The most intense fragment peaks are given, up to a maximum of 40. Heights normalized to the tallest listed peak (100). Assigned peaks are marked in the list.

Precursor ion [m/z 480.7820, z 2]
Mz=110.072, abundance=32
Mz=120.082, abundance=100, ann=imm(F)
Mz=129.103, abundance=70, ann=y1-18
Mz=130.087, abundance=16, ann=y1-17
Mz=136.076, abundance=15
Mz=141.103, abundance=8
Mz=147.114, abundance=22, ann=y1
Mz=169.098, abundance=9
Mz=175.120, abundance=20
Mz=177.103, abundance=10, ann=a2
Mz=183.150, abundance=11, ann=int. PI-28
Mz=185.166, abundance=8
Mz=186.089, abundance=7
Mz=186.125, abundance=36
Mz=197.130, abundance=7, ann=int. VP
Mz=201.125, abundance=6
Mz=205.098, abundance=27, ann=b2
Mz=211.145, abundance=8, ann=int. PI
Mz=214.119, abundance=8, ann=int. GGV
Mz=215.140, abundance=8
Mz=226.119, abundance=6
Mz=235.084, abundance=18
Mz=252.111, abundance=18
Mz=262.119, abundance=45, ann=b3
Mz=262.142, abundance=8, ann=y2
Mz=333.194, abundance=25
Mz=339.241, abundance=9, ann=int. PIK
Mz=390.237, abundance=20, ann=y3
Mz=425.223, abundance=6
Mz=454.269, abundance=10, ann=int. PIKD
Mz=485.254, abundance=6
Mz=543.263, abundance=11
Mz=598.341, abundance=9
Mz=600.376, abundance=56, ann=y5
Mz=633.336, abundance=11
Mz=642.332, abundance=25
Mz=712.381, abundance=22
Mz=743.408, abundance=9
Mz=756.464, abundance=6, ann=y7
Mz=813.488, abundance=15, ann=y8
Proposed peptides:
* FGGVPIKDK (99%)
Mods: none
Calculated monoisotopic mass: 959.5440 Da
Share of listed intensity explained: 59%
Backbone bonds with an ion: 7 of 8
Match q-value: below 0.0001
Protein's organism: Candida albicans
Precursor neutral mass: 959.549 Da

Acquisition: Organism: Candida albicans. Proteins were proteolysed with trypsin. Measured on LTQ Orbitrap Elite (HCD).